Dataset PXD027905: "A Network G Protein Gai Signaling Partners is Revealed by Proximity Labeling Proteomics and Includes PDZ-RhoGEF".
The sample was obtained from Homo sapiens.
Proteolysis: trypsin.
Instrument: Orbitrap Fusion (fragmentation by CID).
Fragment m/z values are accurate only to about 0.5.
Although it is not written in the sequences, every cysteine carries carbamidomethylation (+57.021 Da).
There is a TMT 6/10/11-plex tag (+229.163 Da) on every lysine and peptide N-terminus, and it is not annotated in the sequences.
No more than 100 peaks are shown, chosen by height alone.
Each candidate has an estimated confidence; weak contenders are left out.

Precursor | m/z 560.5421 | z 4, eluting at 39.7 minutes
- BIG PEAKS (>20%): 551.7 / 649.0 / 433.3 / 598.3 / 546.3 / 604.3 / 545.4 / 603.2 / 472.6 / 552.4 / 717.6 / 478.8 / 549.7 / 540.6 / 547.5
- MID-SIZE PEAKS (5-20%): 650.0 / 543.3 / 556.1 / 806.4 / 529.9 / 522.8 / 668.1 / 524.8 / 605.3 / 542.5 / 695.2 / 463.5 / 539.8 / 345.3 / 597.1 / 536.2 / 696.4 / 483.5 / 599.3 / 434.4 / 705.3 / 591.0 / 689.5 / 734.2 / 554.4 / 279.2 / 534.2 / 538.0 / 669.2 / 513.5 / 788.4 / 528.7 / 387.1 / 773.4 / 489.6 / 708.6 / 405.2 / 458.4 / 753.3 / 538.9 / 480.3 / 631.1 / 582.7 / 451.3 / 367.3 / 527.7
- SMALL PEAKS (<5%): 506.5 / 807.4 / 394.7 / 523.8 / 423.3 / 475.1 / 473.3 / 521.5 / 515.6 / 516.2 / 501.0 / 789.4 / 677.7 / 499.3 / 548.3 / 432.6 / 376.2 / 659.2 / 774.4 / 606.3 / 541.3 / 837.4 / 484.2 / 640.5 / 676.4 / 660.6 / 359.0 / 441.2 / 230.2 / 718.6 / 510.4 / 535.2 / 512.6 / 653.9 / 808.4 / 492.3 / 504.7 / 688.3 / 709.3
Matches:
1. TSGETTHTHREPAGDGK (99%)
Modifications: only the fixed ones; Formula: C87[13C]8H153N27[15N]2O33; Calculated mass: 2238.1395 Da; Backbone bonds with an ion: 9 of 16; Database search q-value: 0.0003; Source protein: Proliferation marker protein Ki-67 (MKI67, P46013); Organism: Homo sapiens
Assignments:
* 376.2 = y1
* 433.3 = y2
* 434.4 = y2 M+1
* 478.8 = y11(3+)
* 522.8 = b8(2+)
* 529.9 = y8(2+)
* 546.3 = y13(3+)
* 556.1 = p-H2O(4+)
* 598.3 = y9(2+)
* 603.2 = b15(3+)
* 604.3 = b4
* 649.0 = y10(2+)
* 676.4 = y5
* 705.3 = b5
* 717.6 = y11(2+)
* 806.4 = b6
* 807.4 = b6 M+1